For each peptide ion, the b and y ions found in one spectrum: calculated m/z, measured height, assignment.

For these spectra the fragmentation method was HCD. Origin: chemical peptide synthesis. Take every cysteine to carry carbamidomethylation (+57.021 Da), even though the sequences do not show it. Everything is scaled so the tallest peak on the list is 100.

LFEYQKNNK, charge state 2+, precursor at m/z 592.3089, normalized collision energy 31
Mz 147.113 Int 33 y1
Mz 261.156 Int 75 y2
Mz 375.199 Int 20 y3
Mz 390.202 Int 20 b3
Mz 397.711 Int 12 y6 2+
Mz 462.235 Int 24 b7 2+
Mz 503.294 Int 20 y4
Mz 535.767 Int 78 y8 2+
Mz 631.352 Int 21 y5
Mz 794.416 Int 62 y6
Mz 923.458 Int 100 y7
Mz 1070.526 Int 15 y8

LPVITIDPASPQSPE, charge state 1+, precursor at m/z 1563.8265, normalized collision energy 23
Mz 423.297 Int 1 b4
Mz 524.344 Int 4 b5
Mz 557.257 Int 18 y5
Mz 637.428 Int 7 b6
Mz 644.289 Int 9 y6
Mz 752.455 Int 23 b7
Mz 812.378 Int 100 y8
Mz 849.508 Int 1 b8
Mz 920.545 Int 25 b9
Mz 927.405 Int 43 y9
Mz 1007.577 Int 86 b10
Mz 1040.490 Int 6 y10
Mz 1104.630 Int 2 b11
Mz 1141.537 Int 11 y11
Mz 1232.688 Int 16 b12
Mz 1254.621 Int 6 y12
Mz 1319.721 Int 46 b13
Mz 1416.773 Int 2 b14
Mz 1450.742 Int 1 y14

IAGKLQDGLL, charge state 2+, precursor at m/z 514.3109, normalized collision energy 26
Mz 132.102 Int 45 y1
Mz 185.128 Int 46 b2
Mz 245.186 Int 16 y2
Mz 370.245 Int 4 b4
Mz 392.222 Int 5 b8 2+
Mz 417.234 Int 3 y4
Mz 448.764 Int 10 b9 2+
Mz 483.329 Int 4 b5
Mz 545.293 Int 6 y5
Mz 611.388 Int 14 b6
Mz 658.377 Int 6 y6
Mz 726.414 Int 6 b7
Mz 783.436 Int 54 b8
Mz 786.472 Int 4 y7
Mz 843.493 Int 100 y8
Mz 896.520 Int 47 b9
Mz 914.531 Int 88 y9

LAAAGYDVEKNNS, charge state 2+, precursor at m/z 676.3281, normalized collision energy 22
Mz 106.050 Int 2 y1
Mz 185.128 Int 86 b2
Mz 220.093 Int 22 y2
Mz 256.166 Int 100 b3
Mz 327.203 Int 59 b4
Mz 334.136 Int 14 y3
Mz 384.224 Int 25 b5
Mz 462.231 Int 37 y4
Mz 509.764 Int 1 b10 2+
Mz 513.230 Int 3 y9 2+
Mz 547.287 Int 33 b6
Mz 548.749 Int 11 y10 2+
Mz 566.785 Int 13 b11 2+
Mz 584.267 Int 51 y11 2+
Mz 591.273 Int 41 y5
Mz 619.786 Int 12 y12 2+
Mz 623.807 Int 80 b12 2+
Mz 662.314 Int 21 b7
Mz 690.342 Int 27 y6
Mz 761.383 Int 16 b8
Mz 805.369 Int 56 y7
Mz 890.425 Int 17 b9
Mz 968.432 Int 30 y8
Mz 1018.520 Int 10 b10
Mz 1025.453 Int 80 y9
Mz 1096.491 Int 37 y10
Mz 1132.563 Int 15 b11
Mz 1167.528 Int 28 y11
Mz 1238.565 Int 6 y12

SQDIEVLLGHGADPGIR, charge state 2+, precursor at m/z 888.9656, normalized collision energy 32
Mz 175.119 Int 3 y1
Mz 216.098 Int 5 b2
Mz 331.125 Int 16 b3
Mz 442.277 Int 100 y4
Mz 444.209 Int 5 b4
Mz 557.304 Int 2 y5
Mz 573.251 Int 6 b5
Mz 667.365 Int 1 y13 2+
Mz 672.320 Int 6 b6
Mz 685.363 Int 7 y7
Mz 723.907 Int 2 y14 2+
Mz 785.404 Int 4 b7
Mz 822.422 Int 7 y8
Mz 879.443 Int 23 y9
Mz 898.488 Int 2 b8
Mz 992.527 Int 14 y10
Mz 1092.568 Int 2 b10
Mz 1105.611 Int 11 y11
Mz 1204.680 Int 5 y12
Mz 1333.722 Int 5 y13
Mz 1335.654 Int 13 b13

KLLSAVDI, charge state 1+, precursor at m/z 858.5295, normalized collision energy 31
Mz 132.102 Int 3 y1
Mz 242.186 Int 8 b2
Mz 247.129 Int 10 y2
Mz 346.197 Int 4 y3
Mz 355.270 Int 48 b3
Mz 442.302 Int 25 b4
Mz 504.266 Int 5 y5
Mz 513.340 Int 75 b5
Mz 612.408 Int 100 b6
Mz 617.350 Int 7 y6
Mz 727.435 Int 75 b7
Mz 730.435 Int 4 y7

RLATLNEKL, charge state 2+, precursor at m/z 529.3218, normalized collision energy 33
Mz 132.102 Int 4 y1
Mz 260.197 Int 35 y2
Mz 270.192 Int 5 b2
Mz 335.206 Int 2 b6 2+
Mz 341.230 Int 14 b3
Mz 389.239 Int 4 y3
Mz 399.727 Int 2 b7 2+
Mz 442.277 Int 30 b4
Mz 463.775 Int 4 b8 2+
Mz 503.282 Int 4 y4
Mz 555.361 Int 47 b5
Mz 669.404 Int 74 b6
Mz 798.447 Int 100 b7
Mz 926.542 Int 6 b8

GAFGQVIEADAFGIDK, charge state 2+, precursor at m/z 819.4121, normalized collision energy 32
Mz 129.066 Int 4 b2
Mz 147.113 Int 7 y1
Mz 262.140 Int 28 y2
Mz 276.134 Int 23 b3
Mz 333.156 Int 66 b4
Mz 375.224 Int 8 y3
Mz 432.245 Int 50 y4
Mz 461.214 Int 16 b5
Mz 560.283 Int 20 b6
Mz 579.314 Int 31 y5
Mz 650.351 Int 33 y6
Mz 673.367 Int 5 b7
Mz 765.378 Int 20 y7
Mz 802.409 Int 2 b8
Mz 836.415 Int 40 y8
Mz 965.457 Int 64 y9
Mz 1078.542 Int 100 y10
Mz 1177.610 Int 45 y11
Mz 1305.668 Int 5 y12
Mz 1362.690 Int 14 y13
Mz 1376.684 Int 7 b14

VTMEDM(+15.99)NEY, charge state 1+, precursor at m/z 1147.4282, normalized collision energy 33
Mz 201.123 Int 71 b2
Mz 461.206 Int 52 b4
Mz 572.202 Int 28 y4
Mz 576.233 Int 100 b5
Mz 723.269 Int 53 b6
Mz 837.312 Int 31 b7
Mz 966.354 Int 42 b8

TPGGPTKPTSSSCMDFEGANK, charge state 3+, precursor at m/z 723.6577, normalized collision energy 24
Mz 147.113 Int 19 y1
Mz 199.108 Int 30 b2
Mz 256.129 Int 15 b3
Mz 261.156 Int 10 y2
Mz 313.151 Int 26 b4
Mz 332.193 Int 9 y3
Mz 389.214 Int 32 y4
Mz 410.203 Int 7 b5
Mz 456.200 Int 9 y8 2+
Mz 506.259 Int 13 b11 2+
Mz 511.251 Int 7 b6
Mz 518.257 Int 16 y5
Mz 536.215 Int 19 y9 2+
Mz 549.775 Int 10 b12 2+
Mz 579.731 Int 21 y10 2+
Mz 629.790 Int 21 b13 2+
Mz 639.346 Int 13 b7
Mz 665.325 Int 38 y6
Mz 695.310 Int 12 b14 2+
Mz 752.824 Int 22 b15 2+
Mz 765.814 Int 27 y14 2+
Mz 780.352 Int 69 y7
Mz 826.358 Int 10 b16 2+
Mz 890.879 Int 15 b17 2+
Mz 911.393 Int 55 y8
Mz 924.479 Int 5 b10
Mz 928.911 Int 44 y17 2+
Mz 957.422 Int 25 y18 2+
Mz 985.933 Int 100 y19 2+
Mz 1011.511 Int 10 b11
Mz 1011.930 Int 9 b20 2+
Mz 1034.459 Int 11 y20 2+
Mz 1071.423 Int 30 y9
Mz 1098.543 Int 8 b12
Mz 1158.455 Int 15 y10
Mz 1258.573 Int 9 b13